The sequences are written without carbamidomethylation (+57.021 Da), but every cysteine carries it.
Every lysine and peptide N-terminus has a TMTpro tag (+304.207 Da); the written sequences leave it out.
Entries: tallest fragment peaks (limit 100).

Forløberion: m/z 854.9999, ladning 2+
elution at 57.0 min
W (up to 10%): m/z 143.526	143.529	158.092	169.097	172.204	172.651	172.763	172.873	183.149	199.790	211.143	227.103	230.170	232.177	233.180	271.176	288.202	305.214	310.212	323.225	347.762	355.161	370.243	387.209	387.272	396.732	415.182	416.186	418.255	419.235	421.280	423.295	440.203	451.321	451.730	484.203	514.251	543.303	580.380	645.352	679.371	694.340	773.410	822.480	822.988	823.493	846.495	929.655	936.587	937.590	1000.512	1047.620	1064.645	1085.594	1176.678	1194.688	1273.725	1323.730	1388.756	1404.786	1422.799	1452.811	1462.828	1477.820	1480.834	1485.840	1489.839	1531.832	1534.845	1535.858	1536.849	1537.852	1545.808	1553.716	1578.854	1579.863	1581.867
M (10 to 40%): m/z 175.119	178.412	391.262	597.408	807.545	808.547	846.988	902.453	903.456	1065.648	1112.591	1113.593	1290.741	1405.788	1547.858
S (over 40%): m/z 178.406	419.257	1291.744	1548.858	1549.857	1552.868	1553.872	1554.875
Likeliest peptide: NPEQEPIPIVLR [99%]
Modifications: only the fixed ones | Elemental formula: C71[13C]7H130N18[15N]2O22 | Share of listed intensity explained: 26% | Bonds covered: 8 of 11 | Observed mass: 1707.985 Da | Residues whose order the peaks leave open: P2-E3, P6-I7, P8-I9
Fragment assignments: y1 (175.119), y2 (288.202), y3 (387.272), y5 (597.408), y7 (807.545), y8 (936.587), y9 (1064.645), y11 (1290.741), b1 (419.257), b3 (645.352), b4 (773.410), b5 (902.453), b7 (1112.591), y1-NH3 (158.092), y2-NH3 (271.176), y3-NH3 (370.243), y5-NH3 (580.380), y9-NH3 (1047.620), y11-NH3 (1273.725), a1 (391.262), PIV internal (310.212), PEQ internal (355.161), PIPI internal (421.280), IPIV internal (423.295), PEQE internal (484.203), PEQEPI internal (694.340), whole tag (305.214), b5 isotope (903.456)

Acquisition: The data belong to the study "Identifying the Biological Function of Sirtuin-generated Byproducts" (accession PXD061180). The sample was prepared from Homo sapiens. Cleavage enzyme: trypsin. The fragmentation method was HCD, and the measurements were made on Orbitrap Fusion Lumos.